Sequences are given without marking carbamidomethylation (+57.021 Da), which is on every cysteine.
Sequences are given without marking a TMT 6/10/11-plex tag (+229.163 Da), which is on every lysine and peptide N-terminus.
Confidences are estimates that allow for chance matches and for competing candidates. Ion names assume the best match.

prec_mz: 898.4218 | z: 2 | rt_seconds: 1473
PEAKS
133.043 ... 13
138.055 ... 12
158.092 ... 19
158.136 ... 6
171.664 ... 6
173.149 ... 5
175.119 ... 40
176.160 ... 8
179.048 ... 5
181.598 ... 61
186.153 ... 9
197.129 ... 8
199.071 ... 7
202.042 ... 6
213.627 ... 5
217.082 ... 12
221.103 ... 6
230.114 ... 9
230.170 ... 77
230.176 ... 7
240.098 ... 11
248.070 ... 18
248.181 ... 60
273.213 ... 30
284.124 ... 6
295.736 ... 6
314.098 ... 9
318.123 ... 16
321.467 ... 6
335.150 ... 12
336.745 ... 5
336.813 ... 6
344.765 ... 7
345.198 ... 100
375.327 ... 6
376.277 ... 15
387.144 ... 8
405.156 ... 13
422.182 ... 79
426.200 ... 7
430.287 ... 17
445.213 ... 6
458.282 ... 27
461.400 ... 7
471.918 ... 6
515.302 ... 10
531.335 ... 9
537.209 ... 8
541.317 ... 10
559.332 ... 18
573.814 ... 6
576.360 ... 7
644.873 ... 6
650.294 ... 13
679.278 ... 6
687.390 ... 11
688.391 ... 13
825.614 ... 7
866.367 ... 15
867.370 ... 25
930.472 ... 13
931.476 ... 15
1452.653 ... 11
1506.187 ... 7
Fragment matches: y(1) +R (175.119); y(2) +C (335.150); y(3) +S (422.182); y(4) +D (537.209); y(5) +L (650.294); y(7) +SE (866.367); b(1) +D (345.198); b(2) +L (458.282); b(3) +T (559.332); b(4) +Q (687.390); b(6) +QD (930.472); y(1)-NH3 (158.092); y(2)-NH3 (318.123); y(3)-NH3 (405.156); b(3)-H2O (541.317); a(2) (430.287); a(3) (531.335); int SE-H2O (199.071); int SE (217.082); int TQ (230.114); int SC (248.070); imm(C(cam)) (133.043); whole tag (230.170); b(6) 13C (931.476)
Sequence: DLTQQDSELDSCR, probability 99%
Mods: only the fixed ones
Formula: C68[13C]4H119N20[15N]O30S
Calculated monoisotopic mass: 1794.8257 Da
Intensity explained: 56%
Bonds covered: 10 of 12
Observed mass: 1794.829 Da
Stretches of unproven order: Q5-D6, S7-E8

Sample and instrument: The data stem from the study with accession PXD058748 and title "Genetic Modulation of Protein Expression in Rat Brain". Organism(s): Rattus norvegicus. Conditions of this sample: material: whole brain. Protein cleavage by trypsin. The fragmentation method was HCD, and the measurements were made on Orbitrap Fusion.